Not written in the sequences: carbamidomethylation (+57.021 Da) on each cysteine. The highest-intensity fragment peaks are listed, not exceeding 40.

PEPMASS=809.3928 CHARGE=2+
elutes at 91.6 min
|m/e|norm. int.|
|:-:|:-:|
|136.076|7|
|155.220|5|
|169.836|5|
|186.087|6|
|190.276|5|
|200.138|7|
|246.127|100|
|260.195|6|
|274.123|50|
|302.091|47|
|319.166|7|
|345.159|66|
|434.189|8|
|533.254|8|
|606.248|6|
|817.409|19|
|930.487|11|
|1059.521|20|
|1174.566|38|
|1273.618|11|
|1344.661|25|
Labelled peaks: 319.166 = y3, 434.189 = y4, 533.254 = y5, 817.409 = y8, 930.487 = y9, 1059.521 = y10, 1174.566 = y11, 1273.618 = y12, 1344.661 = y13, 274.123 = b2, 345.159 = b3, 246.127 = a2
Match: CIAVDELGNIVDGDK (0.99)
Modifications: only the fixed ones
Formula: C67H112N18O26S
Calculated mass: 1616.7716 Da
Precursor mass error: -0.3 ppm
Bond coverage: 9 of 14
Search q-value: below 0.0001
From protein: Phosphoglucosamine mutase (glmM, A0A3Q8CT85)
Residues: 248-262
Organism: Liquorilactobacillus hordei
Neutral mass: 1616.771 Da
Order taken from the database: C1-I2, G8-I10, G13-K15

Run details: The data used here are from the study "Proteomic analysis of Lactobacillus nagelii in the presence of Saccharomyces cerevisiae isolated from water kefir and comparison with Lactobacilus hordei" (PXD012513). Recorded for this sample: organism: Liquorilactobacillus hordei; strain: TMW 1.1822; material: whole culture cells; treatment: none (single culture); time: 10 hour; medium: water kefir medium. Digestion was done with trypsin. Acquisition details: instrument Q Exactive HF, fragmentation HCD.